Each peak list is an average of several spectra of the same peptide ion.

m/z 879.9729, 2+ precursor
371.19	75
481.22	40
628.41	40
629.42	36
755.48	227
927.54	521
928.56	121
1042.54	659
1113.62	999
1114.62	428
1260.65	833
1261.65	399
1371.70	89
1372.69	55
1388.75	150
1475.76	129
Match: LGLSQFADGDTIIVGPR
How sure: fairly high, 90%
Modified residues: none | Molecular formula: C78H127N21O25 | Monoisotopic mass: 1757.9312 Da | Intensity explained: 99% | Stretches of unproven order: L1-L3, G9-D10, T11-R17
Peak identities: y11 at 1113.62; y12 at 1260.65; y10 at 1042.54; y9 at 927.54; y11 isotope at 1114.62; y12 isotope at 1261.65; y7 at 755.48; y13 at 1388.75; y14 at 1475.76; y9 isotope at 928.56; y13-NH3 at 1371.70; b4 at 371.19; y13-NH3 isotope at 1372.69; b5-H2O at 481.22; b6-H2O at 628.41

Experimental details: The sample is from Escherichia coli. Dissociation method: HCD. Expect fragment mass errors of up to 0.5 m/z.